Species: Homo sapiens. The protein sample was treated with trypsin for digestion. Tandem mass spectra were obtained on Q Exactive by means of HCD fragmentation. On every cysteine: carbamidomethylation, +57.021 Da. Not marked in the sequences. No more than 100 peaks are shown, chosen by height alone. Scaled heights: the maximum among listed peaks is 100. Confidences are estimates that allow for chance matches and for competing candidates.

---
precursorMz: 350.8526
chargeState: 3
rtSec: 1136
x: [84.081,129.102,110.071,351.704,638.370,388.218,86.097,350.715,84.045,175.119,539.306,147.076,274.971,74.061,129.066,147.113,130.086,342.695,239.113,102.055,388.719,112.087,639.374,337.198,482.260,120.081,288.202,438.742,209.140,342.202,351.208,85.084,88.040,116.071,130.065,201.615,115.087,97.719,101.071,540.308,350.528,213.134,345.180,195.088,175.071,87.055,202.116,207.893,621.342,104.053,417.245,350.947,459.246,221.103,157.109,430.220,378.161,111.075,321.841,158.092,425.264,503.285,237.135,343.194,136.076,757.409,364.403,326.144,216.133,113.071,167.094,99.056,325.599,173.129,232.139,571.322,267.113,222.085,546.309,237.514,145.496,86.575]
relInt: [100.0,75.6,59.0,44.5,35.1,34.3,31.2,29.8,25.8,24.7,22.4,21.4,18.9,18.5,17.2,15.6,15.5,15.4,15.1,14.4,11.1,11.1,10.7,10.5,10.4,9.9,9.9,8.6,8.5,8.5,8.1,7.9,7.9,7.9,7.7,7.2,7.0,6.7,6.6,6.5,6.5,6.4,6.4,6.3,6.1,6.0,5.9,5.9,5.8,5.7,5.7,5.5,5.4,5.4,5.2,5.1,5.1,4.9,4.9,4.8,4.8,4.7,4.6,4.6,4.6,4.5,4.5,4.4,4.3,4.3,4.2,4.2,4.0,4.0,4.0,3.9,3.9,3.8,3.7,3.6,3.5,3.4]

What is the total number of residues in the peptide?
It has 9 residues.

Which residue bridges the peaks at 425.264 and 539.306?
A difference of 114.042 is observed; it matches asparagine (N), residue mass 114.043.

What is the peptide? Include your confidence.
{"SSTHVNHLR": 0.99}

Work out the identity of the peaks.
110.071	Imm-H
638.370	y5
388.218	y6++
86.097	Imm-L/I
175.119	y1
539.306	y4
147.076	a2
74.061	Imm-T
388.719	y6++ iso1
112.087	Imm-R-NH3
639.374	y5 iso1
482.260	y8++
288.202	y2
438.742	y7++
540.308	y4 iso1
213.134	y3++
345.180	parent-NH3+++
175.071	b2
87.055	Imm-N
621.342	y5-NH3
157.109	y1-H2O
111.075	Imm-H iso1
321.841	y8+++
158.092	y1-NH3
425.264	y3
326.144	int STH